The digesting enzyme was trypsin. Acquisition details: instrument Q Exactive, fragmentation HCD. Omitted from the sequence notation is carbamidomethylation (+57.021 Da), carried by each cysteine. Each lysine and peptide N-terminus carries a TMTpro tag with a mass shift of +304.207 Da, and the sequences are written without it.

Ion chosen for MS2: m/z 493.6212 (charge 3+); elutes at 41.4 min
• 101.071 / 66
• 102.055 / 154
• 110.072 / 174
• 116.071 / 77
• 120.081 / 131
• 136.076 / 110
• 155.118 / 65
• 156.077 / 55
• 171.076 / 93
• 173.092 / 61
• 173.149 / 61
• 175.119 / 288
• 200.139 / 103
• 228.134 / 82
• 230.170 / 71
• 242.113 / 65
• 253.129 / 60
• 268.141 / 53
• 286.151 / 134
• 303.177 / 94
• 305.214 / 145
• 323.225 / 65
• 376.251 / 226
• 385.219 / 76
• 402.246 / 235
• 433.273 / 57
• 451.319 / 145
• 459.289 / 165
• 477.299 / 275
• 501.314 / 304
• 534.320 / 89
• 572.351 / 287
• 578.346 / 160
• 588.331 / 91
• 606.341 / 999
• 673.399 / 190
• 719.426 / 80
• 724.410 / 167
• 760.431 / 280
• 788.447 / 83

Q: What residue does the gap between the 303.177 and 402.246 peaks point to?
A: That is a gap of 99.069, so it matches valine (V) (residue mass 99.068).

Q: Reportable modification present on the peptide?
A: Modifications to report: none.

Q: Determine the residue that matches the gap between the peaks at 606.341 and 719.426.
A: Between the peaks lies a gap of 113.085, matching leucine or isoleucine (L/I), for which the residue mass is 113.084.

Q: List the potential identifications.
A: ATEISTAVVQR 99%

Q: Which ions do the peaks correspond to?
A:
101.071 Imm-Q
102.055 Imm-E
173.092 int. TA
175.119 y1
200.139 int. VQ-CO
228.134 int. VQ
286.151 y2-NH3
303.177 y2
305.214 tag ion
376.251 b1
385.219 y3-NH3
402.246 y3
459.289 b2-H2O
477.299 b2
501.314 y4
572.351 y5
578.346 a3
588.331 b3-H2O
606.341 b3
673.399 y6
719.426 b4
760.431 y7
788.447 b5-H2O

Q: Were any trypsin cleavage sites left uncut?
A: Count: 0.

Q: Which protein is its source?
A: Formin-binding protein 4 (FNBP4, Q8N3X1), residues 793 to 803.